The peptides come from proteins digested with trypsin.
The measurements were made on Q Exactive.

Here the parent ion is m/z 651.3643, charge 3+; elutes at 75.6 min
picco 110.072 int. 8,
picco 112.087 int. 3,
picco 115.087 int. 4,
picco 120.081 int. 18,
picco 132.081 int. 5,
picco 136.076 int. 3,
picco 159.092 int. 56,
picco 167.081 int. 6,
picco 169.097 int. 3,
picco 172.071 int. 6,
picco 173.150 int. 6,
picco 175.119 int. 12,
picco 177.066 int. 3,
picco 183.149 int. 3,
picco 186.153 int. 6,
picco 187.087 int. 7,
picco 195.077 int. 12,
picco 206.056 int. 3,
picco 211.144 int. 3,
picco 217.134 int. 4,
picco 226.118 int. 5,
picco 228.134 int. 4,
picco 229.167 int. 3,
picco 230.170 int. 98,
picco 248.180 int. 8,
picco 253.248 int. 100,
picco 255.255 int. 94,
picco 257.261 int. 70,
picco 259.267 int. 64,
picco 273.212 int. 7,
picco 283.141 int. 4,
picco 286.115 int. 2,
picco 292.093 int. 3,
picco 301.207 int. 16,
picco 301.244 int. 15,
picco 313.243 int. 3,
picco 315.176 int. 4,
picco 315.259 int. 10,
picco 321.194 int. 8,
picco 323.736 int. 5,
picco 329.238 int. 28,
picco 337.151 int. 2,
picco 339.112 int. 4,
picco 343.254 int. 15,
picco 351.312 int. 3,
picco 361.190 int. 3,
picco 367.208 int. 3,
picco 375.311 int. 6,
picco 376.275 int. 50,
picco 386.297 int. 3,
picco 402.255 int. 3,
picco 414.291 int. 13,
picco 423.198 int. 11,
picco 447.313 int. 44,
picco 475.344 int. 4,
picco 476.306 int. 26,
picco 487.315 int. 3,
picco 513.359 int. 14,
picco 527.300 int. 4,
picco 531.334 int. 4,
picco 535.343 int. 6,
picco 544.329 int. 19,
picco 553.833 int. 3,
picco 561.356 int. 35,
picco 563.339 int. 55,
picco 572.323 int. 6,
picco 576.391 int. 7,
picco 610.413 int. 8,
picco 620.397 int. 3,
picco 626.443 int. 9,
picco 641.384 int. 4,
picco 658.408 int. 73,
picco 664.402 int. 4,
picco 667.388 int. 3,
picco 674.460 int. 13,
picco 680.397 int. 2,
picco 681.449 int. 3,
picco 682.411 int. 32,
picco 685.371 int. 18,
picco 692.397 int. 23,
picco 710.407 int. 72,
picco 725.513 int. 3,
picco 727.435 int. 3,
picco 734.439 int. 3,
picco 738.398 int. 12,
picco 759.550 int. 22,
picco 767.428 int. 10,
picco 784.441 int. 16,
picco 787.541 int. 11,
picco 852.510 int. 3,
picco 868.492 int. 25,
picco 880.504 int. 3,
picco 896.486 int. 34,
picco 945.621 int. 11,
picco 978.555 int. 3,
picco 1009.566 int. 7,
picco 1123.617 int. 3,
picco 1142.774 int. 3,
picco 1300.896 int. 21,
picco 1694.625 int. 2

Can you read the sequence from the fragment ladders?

For the precursor at m/z 651.3643 in charge state 3+, the neutral mass is 1951.071 Da.

Series: y; read from: C-terminus; start: water plus a proton (19.018):
y1 376.275: +357.257 = K(+229.16)
y2 447.313: +71.038 = A
y3 561.356: +114.043 = N
y4 658.408: +97.052 = P
From: last y ion; to: whole peptide (MH+); difference: 1293.67 = a gap, not read here

Reading from the N-terminal end, the b series starts at a proton (1.007):
b1 329.238: +328.231 = V with the terminal +229.16
b2 476.306: +147.068 = F
b3 563.339: +87.033 = S
b4 710.407: +147.068 = F
b5 896.486: +186.079 = W
b6 1009.566: +113.080 = L/I
b7 1123.617: +114.051 = N

Across the two ladders, b 1123.617 to the complement of y 658.408: 171.06 = a gap that may be G + N (this step gives no order)

Combined: [+229.1629]-VFSFWLN[gap 171.06]PNAK[+229.1629]. These steps give only the mass of each gap. Any L could be I.

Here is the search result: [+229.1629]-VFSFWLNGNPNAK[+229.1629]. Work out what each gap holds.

171.06: GN, 171.064 by calculation
The whole peptide comes to 1951.072 Da, against 1951.071 measured.

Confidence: confident, 99%
Ions assigned: 376.28 = y1, 447.31 = y2, 561.36 = y3, 658.41 = y4, 329.24 = b1, 476.31 = b2, 563.34 = b3, 710.41 = b4, 896.49 = b5, 1009.57 = b6, 1123.62 = b7, 544.33 = y3-17, 641.38 = y4-17, 321.19 = y4-17^2, 692.40 = b4-18, 301.24 = a1, 535.34 = a3, 682.41 = a4, 868.49 = a5, 283.14 = internal-PNA, 286.12 = internal-NGN, 120.08 = Imm-F, 159.09 = Imm-W, 230.17 = whole tag